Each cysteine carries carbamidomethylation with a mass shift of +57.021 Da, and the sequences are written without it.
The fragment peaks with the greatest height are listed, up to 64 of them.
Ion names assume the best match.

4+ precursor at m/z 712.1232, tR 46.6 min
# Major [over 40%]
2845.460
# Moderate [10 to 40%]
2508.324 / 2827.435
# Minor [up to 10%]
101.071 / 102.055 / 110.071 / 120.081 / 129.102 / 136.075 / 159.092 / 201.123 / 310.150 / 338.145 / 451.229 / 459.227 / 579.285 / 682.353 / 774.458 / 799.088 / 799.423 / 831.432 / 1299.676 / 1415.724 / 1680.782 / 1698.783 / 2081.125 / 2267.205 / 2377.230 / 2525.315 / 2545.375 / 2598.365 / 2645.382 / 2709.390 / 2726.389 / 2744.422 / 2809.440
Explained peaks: y6 at 774.458; y17 at 2081.125; y18 at 2267.205; y19+++ at 799.088; y20 at 2508.324; y21 at 2645.382; b3 at 338.145; b4 at 451.229; b5 at 579.285; b14 at 1698.783; b21 at 2598.365; b21++ at 1299.676; b22 at 2726.389; y19-H2O at 2377.230; b14-H2O at 1680.782; b22-NH3 at 2709.390; a1 at 102.055; a3 at 310.150; precursor at 2845.460; immonium Q at 101.071; immonium H at 110.071; immonium F at 120.081; immonium W at 159.092; y19+++ M+1 at 799.423
Best hit: [+42.0106]-SAHLQWMVVRNCSSFLIKRNKQT
P(correct): 0.90
Elemental formula: C124H201N39O34S2
Calculated mass: 2844.4640 Da
Precursor mass error: -0.1 ppm
Intensity explained: 82%
Bonds covered: 9 of 22
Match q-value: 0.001

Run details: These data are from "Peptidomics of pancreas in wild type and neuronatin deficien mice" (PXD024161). This one is from Mus musculus. Sample conditions: material: pancreas; extract: peptides, guanidine HCl extraction and solid phase extraction, reduced and alkylated. Protease digestion: not performed. Note that the instrument was Q Exactive.